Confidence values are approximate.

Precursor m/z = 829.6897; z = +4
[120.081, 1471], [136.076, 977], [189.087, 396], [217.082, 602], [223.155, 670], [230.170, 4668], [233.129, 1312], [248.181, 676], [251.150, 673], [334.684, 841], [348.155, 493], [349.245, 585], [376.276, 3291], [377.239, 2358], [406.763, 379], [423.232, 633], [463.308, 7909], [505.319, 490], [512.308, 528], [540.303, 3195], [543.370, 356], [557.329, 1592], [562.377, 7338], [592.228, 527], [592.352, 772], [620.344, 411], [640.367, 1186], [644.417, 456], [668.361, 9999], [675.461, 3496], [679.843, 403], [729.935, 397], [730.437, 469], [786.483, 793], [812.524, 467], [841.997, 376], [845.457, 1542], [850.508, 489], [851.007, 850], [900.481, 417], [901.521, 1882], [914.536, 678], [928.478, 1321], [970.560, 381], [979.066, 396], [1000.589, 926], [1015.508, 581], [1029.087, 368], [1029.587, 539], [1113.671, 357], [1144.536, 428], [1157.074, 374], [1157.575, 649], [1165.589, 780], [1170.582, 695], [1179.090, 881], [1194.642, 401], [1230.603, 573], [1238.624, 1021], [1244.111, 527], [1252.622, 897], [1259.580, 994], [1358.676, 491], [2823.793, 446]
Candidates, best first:
1) [TMT6plex]-FYQPYSEDTQQQIIRETFHLVSK[TMT6plex] | 99%
Modifications: a TMT 6/10/11-plex tag on the N-terminus and a TMT 6/10/11-plex tag on K23 | Theoretical neutral mass: 3314.7341 Da | Mass error: -1.3 ppm | Matched intensity: 78% | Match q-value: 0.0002 | Protein match: AP-3 complex subunit sigma-1 (AP3S1, Q92572) | Residues: 19-41 | Species: Homo sapiens
Annotation: imm F at 120.081 | imm Y at 136.076 | int SE-CO at 189.087 | int SE at 217.082 | y2-H2O++ at 223.155 | whole tag at 230.170 | int HL at 251.150 | int PYS at 348.155 | a1 at 349.245 | y1 at 376.276 | b1 at 377.239 | y5++ at 406.763 | y2 at 463.308 | a2 at 512.308 | b2 at 540.303 | y3 at 562.377 | int PYSED at 592.228 | a3 at 640.367 | b3 at 668.361 | y4 at 675.461 | y10++ at 729.935 | y10++ isotope at 730.437 | y11++ at 786.483 | y5 at 812.524 | y12-NH3++ at 841.997 | y12++ at 850.508 | y12++ isotope at 851.007 | a5 at 900.481 | y13++ at 914.536 | b5 at 928.478 | b6 at 1015.508 | y15++ at 1029.087 | y15++ isotope at 1029.587 | b17-NH3++ at 1170.582 | b17++ at 1179.090 | y18++ at 1194.642 | b18-NH3++ at 1244.111 | b18++ at 1252.622 | b8 at 1259.580

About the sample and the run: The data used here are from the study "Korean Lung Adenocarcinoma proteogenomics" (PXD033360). The origin of the sample is Homo sapiens. The sample: material: lung tissue; clinical group: never-smoker lung adenocarcinoma without EGFR or ALK alteration; extract: tryptic peptides, high-pH reversed-phase fraction, global proteome; fraction: 13. The enzyme used for digestion was trypsin. The instrument was Q Exactive, and the fragmentation method was HCD.